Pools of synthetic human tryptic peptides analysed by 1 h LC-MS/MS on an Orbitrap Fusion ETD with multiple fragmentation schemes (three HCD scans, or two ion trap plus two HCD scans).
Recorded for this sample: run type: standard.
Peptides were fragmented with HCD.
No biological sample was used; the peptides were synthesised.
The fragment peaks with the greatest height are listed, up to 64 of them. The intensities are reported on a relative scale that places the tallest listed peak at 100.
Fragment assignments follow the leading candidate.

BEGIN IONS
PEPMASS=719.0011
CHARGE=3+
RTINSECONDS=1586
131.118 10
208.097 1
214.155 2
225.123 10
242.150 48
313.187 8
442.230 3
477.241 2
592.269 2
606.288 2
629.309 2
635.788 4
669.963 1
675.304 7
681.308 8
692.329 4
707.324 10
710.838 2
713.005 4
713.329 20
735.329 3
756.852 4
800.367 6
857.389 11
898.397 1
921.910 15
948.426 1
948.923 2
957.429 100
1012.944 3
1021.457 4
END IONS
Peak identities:
ion	m/z
a2	214.16
b2-NH3	225.12
b2	242.15
b3	313.19
b4	442.23
y4	477.24
y9^2	592.27
y5	606.29
b11^2	629.31
y10^2	635.79
y17^3	681.31
y11^2	692.33
b12^2	710.84
prec-H2O^3	713.01
prec-NH3^3	713.33
y6	735.33
y12^2	756.85
y13^2	800.37
y14^2	857.39
y7	898.40
y15^2	921.91
y16-H2O^2	948.43
y16-NH3^2	948.92
y16^2	957.43
y17-NH3^2	1012.94
y17^2	1021.46
Top candidate: LQAENSELSREYEESQSR (prob. 0.99)
Elemental formula: C87H139N27O37; Matched intensity: 90%; Bonds covered: 13 of 17; Measured neutral mass: 2153.981 Da; Order not shown by the fragments: R10-E11, S15-R18